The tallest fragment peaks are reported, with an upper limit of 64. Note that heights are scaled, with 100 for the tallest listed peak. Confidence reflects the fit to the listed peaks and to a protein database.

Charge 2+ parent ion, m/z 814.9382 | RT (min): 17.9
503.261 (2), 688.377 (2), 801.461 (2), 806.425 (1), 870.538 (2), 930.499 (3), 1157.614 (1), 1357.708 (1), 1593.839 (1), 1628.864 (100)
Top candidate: GTIAENIELGKPGSSR (very likely, 90%)
PTMs: none
Calculated mass: 1627.8529 Da
Error: +5.5 ppm
Share of listed intensity explained: 97%
Bond coverage: 6 of 15
Neutral mass: 1627.862 Da
Termini: one end was not made by the enzyme
Annotated peaks: y5+ 503.26, y7+ 688.38, y8+ 801.46, parent-NH3++ 806.43, y9+ 930.50, y11+ 1157.61, y13+ 1357.71, parent+ 1628.86

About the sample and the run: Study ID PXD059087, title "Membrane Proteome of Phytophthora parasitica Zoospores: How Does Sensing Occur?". Species of origin: Phytophthora nicotianae. Experimental condition: material: zoospore flagella membrane fraction; time: zoospore stage; medium: V8 liquid medium, then 2% water agar for 7 days, zoospores released in water; extract: membrane-enriched (Mem-PER), SDS-PAGE gel band in-gel tryptic digest. The digest was prepared with trypsin. The peptides were measured on timsTOF Pro.